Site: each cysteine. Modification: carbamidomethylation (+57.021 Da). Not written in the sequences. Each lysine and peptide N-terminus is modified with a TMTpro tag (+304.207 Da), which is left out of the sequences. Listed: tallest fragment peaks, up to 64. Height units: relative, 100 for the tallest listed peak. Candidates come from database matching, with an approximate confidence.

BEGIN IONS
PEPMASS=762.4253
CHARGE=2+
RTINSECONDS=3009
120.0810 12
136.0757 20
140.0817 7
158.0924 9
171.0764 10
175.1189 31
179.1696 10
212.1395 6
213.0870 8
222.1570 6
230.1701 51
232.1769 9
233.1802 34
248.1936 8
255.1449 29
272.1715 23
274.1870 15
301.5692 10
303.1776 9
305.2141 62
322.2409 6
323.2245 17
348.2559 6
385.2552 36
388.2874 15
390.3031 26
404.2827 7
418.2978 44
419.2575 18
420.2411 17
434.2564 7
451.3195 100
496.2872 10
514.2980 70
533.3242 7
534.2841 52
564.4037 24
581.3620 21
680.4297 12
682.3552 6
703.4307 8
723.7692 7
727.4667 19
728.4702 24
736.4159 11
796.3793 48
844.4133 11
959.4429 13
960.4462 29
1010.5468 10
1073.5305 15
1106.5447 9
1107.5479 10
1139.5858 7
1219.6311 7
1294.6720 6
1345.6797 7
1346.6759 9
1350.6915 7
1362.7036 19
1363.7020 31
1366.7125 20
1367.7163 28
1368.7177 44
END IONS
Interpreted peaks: 175.1189 y1 +R, 272.1715 y2 +P, 385.2552 y3 +L, 514.2980 y4 +E, 844.4133 y8, 1106.5447 y10 +YV, 418.2978 b1 +L, 581.3620 b2 +Y, 680.4297 b3 +V, 1010.5468 b7, 1139.5858 b8 +E, 158.0924 y1-NH3, 255.1449 y2-NH3, 496.2872 y4-H2O, 390.3031 a1, 136.0757 immonium Y, 305.2141 tag ion, 1107.5479 y10 13C
First choice: LYVGGTDELPR, secure, 99%
Elemental formula: C62[13C]7H111N15[15N]2O21 | Monoisotopic mass: 1522.8316 Da | Mass error: +2.9 ppm | Backbone bonds with an ion: 7 of 10 | Protein match: ubiquitinyl hydrolase 1 (Usp35, F1M8S4) | Taxon: Rattus norvegicus | Measured neutral mass: 1522.836 Da

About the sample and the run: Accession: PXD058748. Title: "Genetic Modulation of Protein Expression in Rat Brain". The sample was obtained from Rattus norvegicus. The digest was prepared with trypsin. Measured on Orbitrap Fusion (HCD).